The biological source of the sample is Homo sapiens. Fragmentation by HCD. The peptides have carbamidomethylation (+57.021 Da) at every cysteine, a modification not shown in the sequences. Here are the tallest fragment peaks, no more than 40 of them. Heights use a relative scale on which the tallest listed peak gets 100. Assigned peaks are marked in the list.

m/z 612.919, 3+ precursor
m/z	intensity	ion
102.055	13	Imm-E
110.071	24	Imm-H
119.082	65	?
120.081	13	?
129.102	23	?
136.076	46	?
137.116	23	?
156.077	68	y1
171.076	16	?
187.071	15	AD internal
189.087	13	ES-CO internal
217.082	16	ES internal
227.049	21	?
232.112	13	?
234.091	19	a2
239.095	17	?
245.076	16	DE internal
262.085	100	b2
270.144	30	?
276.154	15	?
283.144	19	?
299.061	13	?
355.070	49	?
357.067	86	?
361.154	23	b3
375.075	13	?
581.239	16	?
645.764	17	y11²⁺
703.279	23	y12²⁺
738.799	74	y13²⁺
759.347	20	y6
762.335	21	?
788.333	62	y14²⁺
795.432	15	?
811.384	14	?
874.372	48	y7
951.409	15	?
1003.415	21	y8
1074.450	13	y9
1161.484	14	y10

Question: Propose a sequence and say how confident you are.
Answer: TCVADESAEN(deam)CDKSLH
Estimated probability: 0.99
Other possibilities: none

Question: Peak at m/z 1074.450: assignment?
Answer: The ion at m/z 1074.450 is y9, corresponding to the last 9 residues (AENCDKSLH), charge 1+.

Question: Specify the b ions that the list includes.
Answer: b2 and b3.